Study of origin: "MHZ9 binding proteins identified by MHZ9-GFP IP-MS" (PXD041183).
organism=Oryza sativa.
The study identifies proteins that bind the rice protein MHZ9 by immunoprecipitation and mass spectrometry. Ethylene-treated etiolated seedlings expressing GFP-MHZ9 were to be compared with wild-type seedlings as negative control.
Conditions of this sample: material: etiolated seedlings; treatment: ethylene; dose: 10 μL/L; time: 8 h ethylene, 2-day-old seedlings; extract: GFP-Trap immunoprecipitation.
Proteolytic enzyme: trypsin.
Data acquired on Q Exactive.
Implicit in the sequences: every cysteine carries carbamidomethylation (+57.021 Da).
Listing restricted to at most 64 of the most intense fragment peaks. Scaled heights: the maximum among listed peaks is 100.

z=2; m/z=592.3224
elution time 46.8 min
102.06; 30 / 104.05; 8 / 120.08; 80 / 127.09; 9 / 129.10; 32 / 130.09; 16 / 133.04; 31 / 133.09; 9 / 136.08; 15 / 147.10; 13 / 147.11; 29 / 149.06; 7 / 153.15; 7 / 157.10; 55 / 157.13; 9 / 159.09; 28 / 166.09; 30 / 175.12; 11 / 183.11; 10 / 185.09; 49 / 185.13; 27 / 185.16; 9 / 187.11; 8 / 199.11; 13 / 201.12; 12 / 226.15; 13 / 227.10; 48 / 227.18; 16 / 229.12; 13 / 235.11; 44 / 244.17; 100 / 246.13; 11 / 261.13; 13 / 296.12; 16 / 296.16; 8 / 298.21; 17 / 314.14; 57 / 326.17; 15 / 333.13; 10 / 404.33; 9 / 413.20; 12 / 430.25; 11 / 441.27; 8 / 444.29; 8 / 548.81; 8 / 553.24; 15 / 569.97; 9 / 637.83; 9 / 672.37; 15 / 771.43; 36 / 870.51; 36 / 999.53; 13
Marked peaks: {"102.06": "immonium E", "129.10": "y1-H2O", "130.09": "y1-NH3", "147.11": "y1", "157.10": "a2", "159.09": "immonium W", "185.09": "b2", "199.11": "internal PE-CO", "201.12": "internal EV-CO", "226.15": "y2-H2O", "227.10": "internal PE", "229.12": "internal EV", "244.17": "y2", "296.12": "b3-H2O", "314.14": "b3", "326.17": "internal PEV", "413.20": "b4", "430.25": "y3", "548.81": "y9++", "672.37": "y5", "771.43": "y6", "870.51": "y7"}
Top candidate: SPEVVLEWPK (very high, 99%)
Mods: none | Elemental formula: C56H86N12O16 | Monoisotopic mass: 1182.6285 Da | Matched intensity: 58% | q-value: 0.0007 | Precursor neutral mass: 1182.630 Da